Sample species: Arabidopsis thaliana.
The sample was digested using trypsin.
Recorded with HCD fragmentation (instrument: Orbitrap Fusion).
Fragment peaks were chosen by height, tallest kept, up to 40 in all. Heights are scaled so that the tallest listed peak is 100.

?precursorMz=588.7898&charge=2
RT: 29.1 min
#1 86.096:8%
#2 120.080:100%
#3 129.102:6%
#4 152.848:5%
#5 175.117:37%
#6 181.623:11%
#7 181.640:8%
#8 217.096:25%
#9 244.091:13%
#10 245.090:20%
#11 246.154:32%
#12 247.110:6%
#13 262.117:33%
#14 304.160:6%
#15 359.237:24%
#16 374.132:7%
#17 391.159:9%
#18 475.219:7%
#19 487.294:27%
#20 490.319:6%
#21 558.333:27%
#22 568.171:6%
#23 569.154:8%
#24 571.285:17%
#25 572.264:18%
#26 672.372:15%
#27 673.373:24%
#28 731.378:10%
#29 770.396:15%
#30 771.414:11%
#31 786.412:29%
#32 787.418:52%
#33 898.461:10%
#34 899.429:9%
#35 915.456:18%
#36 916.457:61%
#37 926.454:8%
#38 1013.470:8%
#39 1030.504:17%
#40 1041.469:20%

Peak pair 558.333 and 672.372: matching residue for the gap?
Measured gap 114.039 versus residue mass 114.043: a match to asparagine (N).

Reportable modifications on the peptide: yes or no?
No reportable modification.

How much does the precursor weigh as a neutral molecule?
It comes to 1175.565 Da, via (m/z − 1.00728) × 2.

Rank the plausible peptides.
FNENNAQLAR [very strong]

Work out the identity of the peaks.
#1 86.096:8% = immonium L/I
#2 120.080:100% = immonium F
#3 129.102:6% = none
#4 152.848:5% = none
#5 175.117:37% = y1
#6 181.623:11% = none
#7 181.640:8% = none
#8 217.096:25% = none
#9 244.091:13% = NE internal
#10 245.090:20% = b2-17
#11 246.154:32% = y2
#12 247.110:6% = none
#13 262.117:33% = b2
#14 304.160:6% = none
#15 359.237:24% = y3
#16 374.132:7% = b3-17
#17 391.159:9% = b3
#18 475.219:7% = none
#19 487.294:27% = y4
#20 490.319:6% = none
#21 558.333:27% = y5
#22 568.171:6% = none
#23 569.154:8% = none
#24 571.285:17% = none
#25 572.264:18% = none
#26 672.372:15% = y6
#27 673.373:24% = none
#28 731.378:10% = none
#29 770.396:15% = none
#30 771.414:11% = none
#31 786.412:29% = y7
#32 787.418:52% = none
#33 898.461:10% = none
#34 899.429:9% = none
#35 915.456:18% = y8
#36 916.457:61% = none
#37 926.454:8% = none
#38 1013.470:8% = none
#39 1030.504:17% = none
#40 1041.469:20% = none

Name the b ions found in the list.
b2 and b3.